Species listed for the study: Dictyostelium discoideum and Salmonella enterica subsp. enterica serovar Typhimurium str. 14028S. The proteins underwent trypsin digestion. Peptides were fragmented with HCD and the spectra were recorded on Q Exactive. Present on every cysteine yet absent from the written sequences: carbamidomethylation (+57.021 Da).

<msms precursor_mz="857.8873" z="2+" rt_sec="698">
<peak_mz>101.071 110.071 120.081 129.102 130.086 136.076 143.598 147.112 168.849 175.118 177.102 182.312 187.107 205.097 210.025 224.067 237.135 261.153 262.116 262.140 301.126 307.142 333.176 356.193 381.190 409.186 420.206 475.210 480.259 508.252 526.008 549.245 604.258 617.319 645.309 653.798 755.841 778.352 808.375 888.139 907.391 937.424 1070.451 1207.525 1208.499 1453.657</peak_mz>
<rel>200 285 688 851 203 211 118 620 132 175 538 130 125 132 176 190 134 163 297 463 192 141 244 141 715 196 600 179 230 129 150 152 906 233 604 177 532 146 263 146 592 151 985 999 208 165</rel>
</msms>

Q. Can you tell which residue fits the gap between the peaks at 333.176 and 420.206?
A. Difference 87.030, in line with serine (S) (residue mass 87.032).

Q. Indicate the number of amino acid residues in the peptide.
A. 15 residues in total.

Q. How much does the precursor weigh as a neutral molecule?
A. That works out to 1713.760 Da: (m/z − 1.00728) × 2.

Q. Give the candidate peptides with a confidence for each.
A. GFGFVHYETQESADK
Conf.: 0.99

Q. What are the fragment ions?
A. {"y1": 147.112, "y2": 262.140, "y3": 333.176, "y4": 420.206, "y5": 549.245, "y7": 778.352, "y8": 907.391, "y9": 1070.451, "y10": 1207.525, "y10++": 604.258, "y11++": 653.798, "y13++": 755.841, "b2": 205.097, "b3": 262.116, "b4": 409.186, "b5": 508.252, "b6": 645.309, "b7": 808.375, "b8": 937.424, "b13": 1453.657, "y1-H2O": 129.102, "y1-NH3": 130.086, "a2": 177.102, "a4": 381.190, "a5": 480.259, "a6": 617.319, "internal-VH": 237.135, "internal-HY": 301.126, "Q immonium": 101.071, "H immonium": 110.071, "F immonium": 120.081, "Y immonium": 136.076}

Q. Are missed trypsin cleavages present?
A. No missed cleavages.

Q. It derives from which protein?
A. Polyadenylate-binding protein 1-A (pabpc1A, Q54BM2, Dictyostelium discoideum), residues 139 to 153.

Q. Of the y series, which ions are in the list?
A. y1, y2, y3, y4, y5, y7, y8, y9, y10, y11 and y13.

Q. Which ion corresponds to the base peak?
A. m/z 1207.525 is identified as y10, representing the last 10 residues (HYETQESADK), charge 1+.